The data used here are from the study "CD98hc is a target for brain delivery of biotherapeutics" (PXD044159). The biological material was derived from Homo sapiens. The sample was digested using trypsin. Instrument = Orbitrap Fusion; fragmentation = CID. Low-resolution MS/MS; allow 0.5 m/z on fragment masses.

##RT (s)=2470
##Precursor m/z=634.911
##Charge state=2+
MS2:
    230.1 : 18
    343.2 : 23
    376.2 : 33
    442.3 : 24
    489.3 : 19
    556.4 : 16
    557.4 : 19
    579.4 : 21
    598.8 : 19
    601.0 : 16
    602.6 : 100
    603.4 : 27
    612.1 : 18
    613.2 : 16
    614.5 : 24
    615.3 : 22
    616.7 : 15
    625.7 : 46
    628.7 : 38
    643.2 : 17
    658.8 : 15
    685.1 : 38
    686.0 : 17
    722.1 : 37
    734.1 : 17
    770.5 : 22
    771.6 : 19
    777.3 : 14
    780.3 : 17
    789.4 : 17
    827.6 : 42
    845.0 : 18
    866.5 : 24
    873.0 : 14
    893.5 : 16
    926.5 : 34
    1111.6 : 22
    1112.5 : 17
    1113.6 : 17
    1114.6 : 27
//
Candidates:
1. (+229.16)-LVGGSHLK(+229.16): 99%
PTMs: a TMT 6/10/11-plex tag on the N-terminus and a TMT 6/10/11-plex tag on K8 | Share of listed intensity explained: 32% | Cleavages seen: 7 of 7 | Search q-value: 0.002 | Protein: Collagen alpha-1(VI) chain (COL6A1, P12109) | Residues: 141-148 | Neutral mass: 1267.807 Da | Specificity: one end was not made by the enzyme | Order taken from the database: none
Matched peaks:
376.2	y1
489.3	y2
770.5	y5
827.6	y6
926.5	y7
343.2	b1
442.3	b2
556.4	b4
643.2	b5
780.3	b6
893.5	b7
625.7	precursor-H2O²⁺